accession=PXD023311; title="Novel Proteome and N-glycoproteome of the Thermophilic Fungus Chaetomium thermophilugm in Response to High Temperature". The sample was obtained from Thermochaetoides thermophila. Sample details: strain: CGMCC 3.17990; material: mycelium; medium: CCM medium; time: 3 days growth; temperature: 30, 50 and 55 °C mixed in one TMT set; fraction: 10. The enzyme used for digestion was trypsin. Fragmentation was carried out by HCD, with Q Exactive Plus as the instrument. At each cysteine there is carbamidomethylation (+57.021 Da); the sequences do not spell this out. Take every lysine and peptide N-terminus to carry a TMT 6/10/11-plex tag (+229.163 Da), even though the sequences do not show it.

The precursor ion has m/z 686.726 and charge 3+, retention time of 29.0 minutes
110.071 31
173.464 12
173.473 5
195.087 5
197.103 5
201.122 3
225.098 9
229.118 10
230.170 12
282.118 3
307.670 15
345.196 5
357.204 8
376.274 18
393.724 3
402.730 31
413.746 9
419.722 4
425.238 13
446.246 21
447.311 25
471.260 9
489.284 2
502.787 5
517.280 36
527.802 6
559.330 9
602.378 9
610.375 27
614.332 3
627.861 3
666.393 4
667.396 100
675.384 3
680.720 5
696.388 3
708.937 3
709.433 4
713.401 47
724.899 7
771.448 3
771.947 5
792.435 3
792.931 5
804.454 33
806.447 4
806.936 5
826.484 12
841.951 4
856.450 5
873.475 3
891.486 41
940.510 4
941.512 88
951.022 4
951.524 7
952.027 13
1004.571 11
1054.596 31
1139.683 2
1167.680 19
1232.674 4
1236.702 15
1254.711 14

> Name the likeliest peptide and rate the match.
1. DTAPVIDLLSHGYAK (secure)

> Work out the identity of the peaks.
376.27 is y(1) | 447.31 is y(2) | 610.38 is y(3) | 667.40 is y(4) | 804.45 is y(5) | 402.73 is y(5)++ | 891.49 is y(6) | 1004.57 is y(7) | 502.79 is y(7)++ | 559.33 is y(8)++ | 1232.67 is y(9) | 771.45 is y(12)++ | 345.20 is b(1) | 446.25 is b(2) | 517.28 is b(3) | 614.33 is b(4) | 713.40 is b(5) | 826.48 is b(6) | 941.51 is b(7) | 1054.60 is b(8) | 1167.68 is b(9) | 1254.71 is b(10) | 696.39 is b(11)++ | 724.90 is b(12)++ | 841.95 is b(14)++ | 873.48 is y(6)-H2O | 1236.70 is b(10)-H2O | 489.28 is a(3) | 1139.68 is a(9) | 680.72 is prec-H2O+++ | 195.09 is internal HG | 197.10 is internal SH-CO | 201.12 is internal LS | 225.10 is internal SH | 229.12 is internal ID | 282.12 is internal SHG | 425.24 is internal PVID | 110.07 is imm. H | 230.17 is intact tag | 771.95 is y(12)++ 13C

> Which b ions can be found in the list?
b1, b2, b3, b4, b5, b6, b7, b8, b9, b10, b11, b12 and b14.

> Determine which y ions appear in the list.
y1, y2, y3, y4, y5, y6, y7, y8, y9 and y12.